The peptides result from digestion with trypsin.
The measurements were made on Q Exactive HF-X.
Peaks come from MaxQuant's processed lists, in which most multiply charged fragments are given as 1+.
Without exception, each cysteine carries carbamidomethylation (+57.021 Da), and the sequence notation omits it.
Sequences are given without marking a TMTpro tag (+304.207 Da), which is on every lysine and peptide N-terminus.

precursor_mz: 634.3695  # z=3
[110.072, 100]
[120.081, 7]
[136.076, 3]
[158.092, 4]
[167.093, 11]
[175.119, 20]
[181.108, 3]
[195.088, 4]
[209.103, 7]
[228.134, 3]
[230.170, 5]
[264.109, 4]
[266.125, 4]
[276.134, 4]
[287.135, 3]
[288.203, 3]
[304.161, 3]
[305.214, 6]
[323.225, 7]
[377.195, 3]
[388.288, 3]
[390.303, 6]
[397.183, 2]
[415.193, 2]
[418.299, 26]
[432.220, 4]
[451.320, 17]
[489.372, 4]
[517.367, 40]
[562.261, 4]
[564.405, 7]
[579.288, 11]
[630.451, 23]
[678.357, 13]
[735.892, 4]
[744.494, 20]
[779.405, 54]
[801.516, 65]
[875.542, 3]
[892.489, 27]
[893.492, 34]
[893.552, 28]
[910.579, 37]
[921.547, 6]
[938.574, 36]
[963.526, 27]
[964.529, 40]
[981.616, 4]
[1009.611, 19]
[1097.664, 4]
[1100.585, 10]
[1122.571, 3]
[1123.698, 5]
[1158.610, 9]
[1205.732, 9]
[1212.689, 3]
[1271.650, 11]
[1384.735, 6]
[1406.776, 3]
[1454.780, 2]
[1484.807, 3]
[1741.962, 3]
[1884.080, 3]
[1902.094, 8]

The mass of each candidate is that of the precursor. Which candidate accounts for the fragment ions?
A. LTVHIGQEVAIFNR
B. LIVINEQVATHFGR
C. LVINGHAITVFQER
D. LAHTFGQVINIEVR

Best fit: C
Matched b and y fragment ions: 2 for A, 4 for B, 18 for C and 2 for D.

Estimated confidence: almost certain, 99%
Fragment assignments: 110.072: H immonium, 801.516: b5+, 779.405: y6+, 517.367: b2+, 910.579: a6+, 938.574: b6+, 892.489: y7+, 963.526: y8+, 418.299: b1+, 630.451: b3+, 744.494: b4+, 175.119: y1+, 1009.611: b7+, 678.357: y5+, 167.093: internal GH-CO, 1271.650: y11+, 579.288: y4+, 1100.585: y9+, 1205.732: b9-H2O+, 209.103: internal HA, 120.081: F immonium, 305.214: whole tag, 390.303: a1+, 1384.735: y12+, 921.547: b6-NH3+, 195.088: internal GH, 158.092: y1-NH3+, 276.134: internal FQ, 489.372: a2+, 981.616: a7+, 562.261: y4-NH3+, 432.220: y3+, 266.125: internal GHA, 181.108: internal HA-CO, 287.135: y2-NH3+, 304.161: y2+, 228.134: internal IN, 415.193: y3-NH3+